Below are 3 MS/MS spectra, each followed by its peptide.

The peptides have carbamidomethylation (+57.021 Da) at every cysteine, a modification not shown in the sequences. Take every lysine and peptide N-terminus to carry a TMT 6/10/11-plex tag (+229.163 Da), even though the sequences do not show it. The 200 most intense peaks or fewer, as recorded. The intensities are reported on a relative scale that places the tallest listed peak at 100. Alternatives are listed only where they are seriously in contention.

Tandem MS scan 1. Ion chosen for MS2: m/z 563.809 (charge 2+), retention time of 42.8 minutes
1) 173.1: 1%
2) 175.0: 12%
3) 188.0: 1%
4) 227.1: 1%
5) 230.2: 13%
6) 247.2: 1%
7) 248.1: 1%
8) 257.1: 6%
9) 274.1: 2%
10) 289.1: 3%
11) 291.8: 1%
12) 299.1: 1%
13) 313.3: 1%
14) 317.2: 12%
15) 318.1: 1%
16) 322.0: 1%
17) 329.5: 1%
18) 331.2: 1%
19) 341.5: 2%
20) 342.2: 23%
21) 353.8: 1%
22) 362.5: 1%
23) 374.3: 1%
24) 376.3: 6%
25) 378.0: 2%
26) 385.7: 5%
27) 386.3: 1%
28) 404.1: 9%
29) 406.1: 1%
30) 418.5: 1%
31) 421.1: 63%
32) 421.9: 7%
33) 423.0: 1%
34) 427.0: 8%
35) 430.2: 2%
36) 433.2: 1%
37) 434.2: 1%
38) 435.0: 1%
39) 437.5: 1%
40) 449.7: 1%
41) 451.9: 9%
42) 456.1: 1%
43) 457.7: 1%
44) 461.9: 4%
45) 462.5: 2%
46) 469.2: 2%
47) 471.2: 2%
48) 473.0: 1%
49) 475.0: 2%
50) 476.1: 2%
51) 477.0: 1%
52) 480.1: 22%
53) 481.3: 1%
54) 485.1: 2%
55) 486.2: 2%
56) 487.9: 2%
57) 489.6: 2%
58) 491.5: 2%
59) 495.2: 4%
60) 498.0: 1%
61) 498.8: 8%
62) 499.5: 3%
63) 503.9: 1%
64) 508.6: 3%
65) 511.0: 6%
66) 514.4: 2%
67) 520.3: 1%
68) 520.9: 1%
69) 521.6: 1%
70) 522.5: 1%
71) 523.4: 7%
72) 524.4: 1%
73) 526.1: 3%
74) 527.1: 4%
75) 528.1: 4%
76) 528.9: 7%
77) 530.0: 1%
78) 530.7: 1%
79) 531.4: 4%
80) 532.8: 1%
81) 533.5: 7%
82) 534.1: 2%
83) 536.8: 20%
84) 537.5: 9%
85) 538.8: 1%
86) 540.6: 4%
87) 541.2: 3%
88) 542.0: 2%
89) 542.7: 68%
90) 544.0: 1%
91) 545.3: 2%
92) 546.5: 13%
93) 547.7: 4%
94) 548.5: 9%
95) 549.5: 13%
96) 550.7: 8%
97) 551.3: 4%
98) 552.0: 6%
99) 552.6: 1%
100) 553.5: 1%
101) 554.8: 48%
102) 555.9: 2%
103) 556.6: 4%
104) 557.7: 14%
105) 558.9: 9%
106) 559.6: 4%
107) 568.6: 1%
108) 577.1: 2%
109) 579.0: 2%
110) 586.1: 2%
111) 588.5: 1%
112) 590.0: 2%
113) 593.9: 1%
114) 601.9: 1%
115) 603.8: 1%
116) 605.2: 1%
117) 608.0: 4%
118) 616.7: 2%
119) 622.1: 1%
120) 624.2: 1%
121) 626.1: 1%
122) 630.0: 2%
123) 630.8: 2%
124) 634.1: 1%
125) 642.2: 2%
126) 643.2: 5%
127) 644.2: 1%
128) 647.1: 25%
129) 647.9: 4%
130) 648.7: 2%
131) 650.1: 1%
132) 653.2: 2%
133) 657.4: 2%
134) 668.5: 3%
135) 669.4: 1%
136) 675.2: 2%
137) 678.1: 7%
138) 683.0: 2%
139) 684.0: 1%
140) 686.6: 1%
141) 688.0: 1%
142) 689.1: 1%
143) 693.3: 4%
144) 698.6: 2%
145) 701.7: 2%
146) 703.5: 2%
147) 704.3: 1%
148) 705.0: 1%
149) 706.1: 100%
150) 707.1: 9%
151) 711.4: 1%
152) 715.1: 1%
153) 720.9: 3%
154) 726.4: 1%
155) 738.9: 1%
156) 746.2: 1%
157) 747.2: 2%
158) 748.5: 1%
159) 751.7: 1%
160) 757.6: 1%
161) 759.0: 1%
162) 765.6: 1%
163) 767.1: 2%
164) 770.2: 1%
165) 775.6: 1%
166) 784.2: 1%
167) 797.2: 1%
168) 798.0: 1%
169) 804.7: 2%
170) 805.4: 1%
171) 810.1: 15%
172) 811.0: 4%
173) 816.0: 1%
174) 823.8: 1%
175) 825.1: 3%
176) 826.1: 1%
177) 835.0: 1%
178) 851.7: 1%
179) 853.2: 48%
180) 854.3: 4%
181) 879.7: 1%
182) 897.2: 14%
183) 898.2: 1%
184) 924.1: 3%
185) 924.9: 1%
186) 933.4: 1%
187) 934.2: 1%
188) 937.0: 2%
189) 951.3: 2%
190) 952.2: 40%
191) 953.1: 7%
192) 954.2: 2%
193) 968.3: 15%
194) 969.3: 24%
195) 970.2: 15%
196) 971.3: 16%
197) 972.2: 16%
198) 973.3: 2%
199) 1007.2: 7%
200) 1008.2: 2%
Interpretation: SYPEFVR - confident
Share of listed intensity explained: 41%; Backbone bonds with an ion: 5 of 6; Source protein: Ribosomal oxygenase 1 (Riox1, Q9JJF3); Species: Mus musculus
Ion assignments: 706.1 b4, 421.1 y3, 853.2 b5, 554.8 precursor-18^2+, 952.2 b6, 647.1 y5, 480.1 b2, 810.1 y6, 175.0 y1, 317.2 b1, 451.9 a2, 707.1 b4 isotope, 404.1 y3-17, 421.9 y3 isotope, 953.1 b6 isotope, 647.9 y5 isotope, 811.0 y6 isotope, 854.3 b5 isotope, 289.1 a1, 481.3 b2 isotope

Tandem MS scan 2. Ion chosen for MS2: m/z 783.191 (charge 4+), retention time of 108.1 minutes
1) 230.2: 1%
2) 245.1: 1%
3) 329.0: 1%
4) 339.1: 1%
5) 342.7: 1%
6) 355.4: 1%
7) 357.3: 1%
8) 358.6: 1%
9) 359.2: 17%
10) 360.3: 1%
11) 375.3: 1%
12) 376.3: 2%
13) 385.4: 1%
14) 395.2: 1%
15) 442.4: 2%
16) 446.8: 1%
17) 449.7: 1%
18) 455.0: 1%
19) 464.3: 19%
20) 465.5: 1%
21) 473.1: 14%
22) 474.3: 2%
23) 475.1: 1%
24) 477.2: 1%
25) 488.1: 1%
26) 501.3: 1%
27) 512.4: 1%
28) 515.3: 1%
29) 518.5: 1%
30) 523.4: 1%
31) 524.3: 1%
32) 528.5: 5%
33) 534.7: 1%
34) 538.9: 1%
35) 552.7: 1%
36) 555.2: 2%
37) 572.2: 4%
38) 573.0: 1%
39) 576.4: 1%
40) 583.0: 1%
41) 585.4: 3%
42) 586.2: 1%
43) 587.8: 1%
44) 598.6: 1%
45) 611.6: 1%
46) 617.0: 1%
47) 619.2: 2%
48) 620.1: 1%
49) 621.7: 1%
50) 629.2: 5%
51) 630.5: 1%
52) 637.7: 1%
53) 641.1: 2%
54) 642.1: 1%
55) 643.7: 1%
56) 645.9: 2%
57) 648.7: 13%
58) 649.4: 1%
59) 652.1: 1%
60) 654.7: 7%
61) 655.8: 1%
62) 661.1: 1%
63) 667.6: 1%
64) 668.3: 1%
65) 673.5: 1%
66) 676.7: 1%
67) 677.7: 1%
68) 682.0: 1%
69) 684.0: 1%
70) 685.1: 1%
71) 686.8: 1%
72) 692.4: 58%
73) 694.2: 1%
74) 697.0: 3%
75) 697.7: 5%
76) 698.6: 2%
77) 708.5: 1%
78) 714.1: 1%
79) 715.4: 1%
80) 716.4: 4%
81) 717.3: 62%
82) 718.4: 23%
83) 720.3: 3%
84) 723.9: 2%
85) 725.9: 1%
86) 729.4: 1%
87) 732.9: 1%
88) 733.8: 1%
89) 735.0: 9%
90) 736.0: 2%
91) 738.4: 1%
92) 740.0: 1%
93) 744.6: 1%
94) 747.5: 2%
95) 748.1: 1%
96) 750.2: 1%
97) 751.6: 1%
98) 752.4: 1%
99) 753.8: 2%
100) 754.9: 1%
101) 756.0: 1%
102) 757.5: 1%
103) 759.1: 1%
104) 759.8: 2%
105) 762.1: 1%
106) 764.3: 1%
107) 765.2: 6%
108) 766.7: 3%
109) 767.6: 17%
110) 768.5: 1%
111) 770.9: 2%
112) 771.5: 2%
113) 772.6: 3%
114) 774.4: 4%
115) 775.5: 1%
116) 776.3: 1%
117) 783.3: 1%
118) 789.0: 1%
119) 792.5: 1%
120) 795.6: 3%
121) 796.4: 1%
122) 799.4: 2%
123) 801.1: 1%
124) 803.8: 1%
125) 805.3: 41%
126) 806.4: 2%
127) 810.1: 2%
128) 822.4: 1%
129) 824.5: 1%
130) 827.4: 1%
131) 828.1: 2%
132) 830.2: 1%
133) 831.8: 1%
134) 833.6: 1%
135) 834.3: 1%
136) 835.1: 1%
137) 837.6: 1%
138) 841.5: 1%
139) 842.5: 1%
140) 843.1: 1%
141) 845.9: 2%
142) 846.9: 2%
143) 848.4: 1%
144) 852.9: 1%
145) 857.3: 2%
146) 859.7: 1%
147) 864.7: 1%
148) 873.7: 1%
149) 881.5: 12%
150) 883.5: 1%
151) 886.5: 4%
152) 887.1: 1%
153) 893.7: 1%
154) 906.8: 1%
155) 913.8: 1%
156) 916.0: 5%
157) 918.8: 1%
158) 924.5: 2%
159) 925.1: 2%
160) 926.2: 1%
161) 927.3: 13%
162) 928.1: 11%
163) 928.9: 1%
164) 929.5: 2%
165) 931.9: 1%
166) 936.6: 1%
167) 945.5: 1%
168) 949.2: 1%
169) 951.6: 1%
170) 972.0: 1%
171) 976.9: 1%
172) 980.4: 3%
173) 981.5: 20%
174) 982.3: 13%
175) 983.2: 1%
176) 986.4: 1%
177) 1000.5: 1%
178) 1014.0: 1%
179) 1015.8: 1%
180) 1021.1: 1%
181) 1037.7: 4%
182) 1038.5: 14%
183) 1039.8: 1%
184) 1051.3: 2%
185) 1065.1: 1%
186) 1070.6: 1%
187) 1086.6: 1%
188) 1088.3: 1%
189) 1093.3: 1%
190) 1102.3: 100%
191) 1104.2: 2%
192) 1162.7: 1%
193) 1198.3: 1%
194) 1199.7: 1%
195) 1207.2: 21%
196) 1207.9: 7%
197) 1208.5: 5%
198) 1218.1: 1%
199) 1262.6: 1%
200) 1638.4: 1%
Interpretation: LLSDYDDWRPSLASLLQPIPFPK - confident
Share of listed intensity explained: 47%; Backbone bonds with an ion: 10 of 22; Source protein: C-Maf-inducing protein (Cmip, Q9D486); Species: Mus musculus
Ion assignments: 1102.3 b17^2+, 717.3 y4, 718.4 y4 isotope, 1207.2 b19^2+, 981.5 b15^2+, 464.3 y6^2+, 359.2 y4^2+ or y1-17, 1038.5 y7-17 or b16^2+, 473.1 y2, 927.3 y6, 881.5 b13^2+, 916.0 b14-18^2+, 528.5 y7^2+, 720.3 y11^2+, 925.1 b14^2+, 376.3 y1, 619.2 b8^2+, 474.3 y2 isotope

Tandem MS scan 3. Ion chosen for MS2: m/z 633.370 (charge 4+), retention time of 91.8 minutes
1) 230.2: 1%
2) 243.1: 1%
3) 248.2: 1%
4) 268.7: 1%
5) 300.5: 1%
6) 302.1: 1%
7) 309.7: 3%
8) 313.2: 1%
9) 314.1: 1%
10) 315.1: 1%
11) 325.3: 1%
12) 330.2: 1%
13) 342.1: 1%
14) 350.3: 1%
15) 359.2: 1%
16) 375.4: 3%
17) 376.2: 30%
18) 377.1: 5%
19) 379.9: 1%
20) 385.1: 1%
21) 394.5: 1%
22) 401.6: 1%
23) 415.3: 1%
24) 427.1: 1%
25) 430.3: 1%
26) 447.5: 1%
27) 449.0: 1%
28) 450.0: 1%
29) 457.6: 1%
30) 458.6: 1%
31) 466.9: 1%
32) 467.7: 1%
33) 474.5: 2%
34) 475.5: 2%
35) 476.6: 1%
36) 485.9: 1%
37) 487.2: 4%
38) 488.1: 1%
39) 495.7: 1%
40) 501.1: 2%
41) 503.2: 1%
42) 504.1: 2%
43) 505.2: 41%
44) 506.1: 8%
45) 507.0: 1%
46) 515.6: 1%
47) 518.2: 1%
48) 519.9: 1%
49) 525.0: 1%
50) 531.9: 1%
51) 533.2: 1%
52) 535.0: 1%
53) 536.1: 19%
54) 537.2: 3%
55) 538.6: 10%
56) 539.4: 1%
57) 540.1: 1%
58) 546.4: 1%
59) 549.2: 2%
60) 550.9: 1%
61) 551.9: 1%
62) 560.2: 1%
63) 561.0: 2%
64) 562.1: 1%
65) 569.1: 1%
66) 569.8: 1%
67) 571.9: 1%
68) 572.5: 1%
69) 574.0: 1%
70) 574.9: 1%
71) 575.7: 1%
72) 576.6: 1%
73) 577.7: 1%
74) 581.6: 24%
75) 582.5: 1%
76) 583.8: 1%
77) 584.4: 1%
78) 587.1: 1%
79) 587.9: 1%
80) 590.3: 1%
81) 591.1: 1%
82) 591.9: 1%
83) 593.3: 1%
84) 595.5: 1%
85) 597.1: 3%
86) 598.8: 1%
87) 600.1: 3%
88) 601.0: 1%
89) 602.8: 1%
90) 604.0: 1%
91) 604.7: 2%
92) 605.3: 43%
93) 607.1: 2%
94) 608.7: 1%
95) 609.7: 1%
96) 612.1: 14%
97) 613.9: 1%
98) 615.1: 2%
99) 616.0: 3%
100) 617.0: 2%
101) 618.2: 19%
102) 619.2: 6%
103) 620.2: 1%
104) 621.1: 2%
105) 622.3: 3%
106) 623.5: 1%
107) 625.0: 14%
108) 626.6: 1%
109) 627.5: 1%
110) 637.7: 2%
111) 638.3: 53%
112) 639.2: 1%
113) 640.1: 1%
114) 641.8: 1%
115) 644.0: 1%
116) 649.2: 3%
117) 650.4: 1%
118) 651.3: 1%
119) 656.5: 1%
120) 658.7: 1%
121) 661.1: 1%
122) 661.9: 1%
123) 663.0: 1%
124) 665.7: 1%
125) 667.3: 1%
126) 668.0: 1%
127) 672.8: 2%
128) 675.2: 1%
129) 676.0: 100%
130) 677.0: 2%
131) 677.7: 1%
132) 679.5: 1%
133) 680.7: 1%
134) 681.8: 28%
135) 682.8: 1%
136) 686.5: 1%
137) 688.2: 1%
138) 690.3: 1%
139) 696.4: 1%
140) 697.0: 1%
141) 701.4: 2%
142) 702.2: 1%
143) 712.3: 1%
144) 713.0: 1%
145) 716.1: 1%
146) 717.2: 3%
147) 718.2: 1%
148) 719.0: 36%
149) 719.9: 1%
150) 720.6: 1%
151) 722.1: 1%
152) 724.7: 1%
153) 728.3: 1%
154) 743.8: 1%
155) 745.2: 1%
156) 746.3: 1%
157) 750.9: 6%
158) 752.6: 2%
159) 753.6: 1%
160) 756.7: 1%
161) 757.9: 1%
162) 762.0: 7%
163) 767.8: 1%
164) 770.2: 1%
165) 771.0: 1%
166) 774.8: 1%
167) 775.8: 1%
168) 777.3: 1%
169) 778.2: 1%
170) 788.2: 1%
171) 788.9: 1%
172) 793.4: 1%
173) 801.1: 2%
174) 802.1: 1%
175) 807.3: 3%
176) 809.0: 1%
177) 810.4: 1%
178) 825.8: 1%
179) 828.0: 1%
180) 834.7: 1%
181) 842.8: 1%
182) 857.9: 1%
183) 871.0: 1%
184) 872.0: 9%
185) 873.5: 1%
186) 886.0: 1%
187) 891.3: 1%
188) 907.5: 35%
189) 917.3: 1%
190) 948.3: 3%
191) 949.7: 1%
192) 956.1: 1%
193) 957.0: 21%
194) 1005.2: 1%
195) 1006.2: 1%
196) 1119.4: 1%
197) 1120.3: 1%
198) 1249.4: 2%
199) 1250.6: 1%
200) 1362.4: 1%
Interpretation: GIVDKEEGDVLEAVLEK - confident
Share of listed intensity explained: 28%; Backbone bonds with an ion: 7 of 16; Source protein: Reticulon-3 (Rtn3, Q9ES97); Species: Mus musculus
Ion assignments: 505.2 y2, 907.5 b13^2+, 376.2 y1, 957.0 b14^2+, 618.2 y3, 872.0 b12^2+, 506.1 y2 isotope, 750.9 b10^2+, 619.2 y3 isotope, 377.1 y1 isotope, 487.2 y2-18, 807.3 b11^2+, 309.7 y3^2+, 717.2 y4, 718.2 y4 isotope, 488.1 y2-18 isotope

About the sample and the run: Source species: Mus musculus. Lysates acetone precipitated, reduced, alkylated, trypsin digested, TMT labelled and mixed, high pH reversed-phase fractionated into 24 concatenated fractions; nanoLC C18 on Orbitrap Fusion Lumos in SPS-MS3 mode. Digestion enzyme: trypsin. The peptide ions were fragmented by CID. Expect fragment mass errors of up to 0.5 m/z.